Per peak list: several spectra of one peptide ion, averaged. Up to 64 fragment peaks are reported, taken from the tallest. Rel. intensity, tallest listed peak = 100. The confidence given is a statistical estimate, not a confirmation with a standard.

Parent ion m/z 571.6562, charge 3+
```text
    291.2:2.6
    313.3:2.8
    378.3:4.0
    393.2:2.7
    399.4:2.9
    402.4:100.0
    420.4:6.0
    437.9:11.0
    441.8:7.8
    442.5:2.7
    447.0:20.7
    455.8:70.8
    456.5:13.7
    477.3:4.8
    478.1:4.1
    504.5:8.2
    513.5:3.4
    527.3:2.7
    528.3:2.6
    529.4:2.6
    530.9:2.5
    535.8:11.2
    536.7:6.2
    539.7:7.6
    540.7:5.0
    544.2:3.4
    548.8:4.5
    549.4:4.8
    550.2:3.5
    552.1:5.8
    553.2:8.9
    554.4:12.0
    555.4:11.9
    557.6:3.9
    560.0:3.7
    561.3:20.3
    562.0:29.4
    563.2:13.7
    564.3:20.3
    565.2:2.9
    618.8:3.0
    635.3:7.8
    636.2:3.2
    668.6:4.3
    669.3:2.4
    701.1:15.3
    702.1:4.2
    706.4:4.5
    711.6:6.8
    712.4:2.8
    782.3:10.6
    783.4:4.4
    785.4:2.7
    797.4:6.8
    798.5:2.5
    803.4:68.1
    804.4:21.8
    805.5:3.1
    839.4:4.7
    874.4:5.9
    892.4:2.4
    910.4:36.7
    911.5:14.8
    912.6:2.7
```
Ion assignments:
291.2  y(3)
378.3  y(4)
477.3  y(5)
564.3  y(6)
635.3  y(7)
706.4  y(8)
803.4  y(9)
402.4  y(9)^2+
874.4  y(10)
437.9  y(10)^2+
701.1  y(16)^2+
839.4  b(9)
910.4  b(10)
455.8  b(10)^2+
504.5  b(11)^2+
535.8  y(12)-H2O^2+
447.0  b(10)-H2O^2+
565.2  y(6) isotope
636.2  y(7) isotope
804.4  y(9) isotope
911.5  b(10) isotope
Proposed peptide: AKIPGTGTLAPAASVSGSK (99%)
Modifications: none; Molecular formula: C74H129N21O25; Calculated mass: 1711.9468 Da; Matched intensity: 63%; Backbone bonds with an ion: 9 of 18

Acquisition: Species of origin: Rattus norvegicus. Acquired with CID fragmentation. Expect fragment mass errors of up to 0.5 m/z.